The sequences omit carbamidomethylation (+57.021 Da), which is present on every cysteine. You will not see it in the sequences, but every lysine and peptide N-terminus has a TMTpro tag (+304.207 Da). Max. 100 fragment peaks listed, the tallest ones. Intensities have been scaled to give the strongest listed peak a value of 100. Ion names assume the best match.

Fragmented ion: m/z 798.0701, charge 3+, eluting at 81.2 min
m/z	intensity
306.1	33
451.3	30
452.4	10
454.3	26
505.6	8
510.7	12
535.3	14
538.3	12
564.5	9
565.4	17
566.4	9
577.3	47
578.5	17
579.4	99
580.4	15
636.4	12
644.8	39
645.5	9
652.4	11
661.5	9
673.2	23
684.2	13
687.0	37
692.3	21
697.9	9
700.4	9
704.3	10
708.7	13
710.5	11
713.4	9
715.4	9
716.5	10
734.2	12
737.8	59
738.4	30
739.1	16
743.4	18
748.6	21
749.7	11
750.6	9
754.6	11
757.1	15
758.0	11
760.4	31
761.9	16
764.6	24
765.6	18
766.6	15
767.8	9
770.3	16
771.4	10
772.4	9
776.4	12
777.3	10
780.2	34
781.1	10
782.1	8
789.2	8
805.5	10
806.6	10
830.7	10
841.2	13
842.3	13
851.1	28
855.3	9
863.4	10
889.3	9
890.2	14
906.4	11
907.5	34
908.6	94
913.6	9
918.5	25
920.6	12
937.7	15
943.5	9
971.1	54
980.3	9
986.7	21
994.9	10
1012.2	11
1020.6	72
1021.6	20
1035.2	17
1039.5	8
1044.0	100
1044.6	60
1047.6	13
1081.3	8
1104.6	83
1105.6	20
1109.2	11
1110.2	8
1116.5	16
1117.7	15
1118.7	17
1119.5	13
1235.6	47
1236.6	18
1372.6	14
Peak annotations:
306.1  y2 +MR
577.3  y5 +GVD
692.3  y6 +D
805.5  y7 +I
918.5  y8 +I
1047.6  y9 +E
1104.6  y10 +G
1235.6  y11 +M
1372.6  y12 +H
687.0  y12++
535.3  b2 +ET
760.4  b4 +PQ
907.5  b5 +F
1020.6  b6 +L
579.4  b7++ +H
644.8  b8++ +M
737.8  b10++ +GE
851.1  b12++ +II
908.6  b13++ +D
986.7  b15++ +GV
1044.0  b16++ +D
743.4  y13++ or b4-NH3
1021.6  b6 iso1
1105.6  y10 iso1
1236.6  y11 iso1
Best match: ETPQFLHMGEIIDGVDMR
Match confidence: 0.99
PTMs: only the fixed ones
Formula: C98[13C]7H167N25[15N]2O32S2
Share of listed intensity explained: 48%
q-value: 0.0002
Precursor neutral mass: 2391.188 Da
Order not fixed by the main ion series: E1-T2, P3-Q4, G14-V15, M17-R18

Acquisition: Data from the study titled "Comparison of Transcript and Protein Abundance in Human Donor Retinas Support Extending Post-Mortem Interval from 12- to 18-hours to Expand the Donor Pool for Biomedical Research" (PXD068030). Source organism: Homo sapiens. Recorded for this sample: material: retina (macular punch inferior to fovea); mixed in multiplex: post-mortem interval 12 h and 18 h, 7 donors; fraction: high pH fraction 24% acetonitrile. Proteins were cut into peptides with trypsin. Run on Orbitrap Eclipse, fragmented with CID. Fragments were measured at unit resolution, so match them within 0.5 m/z.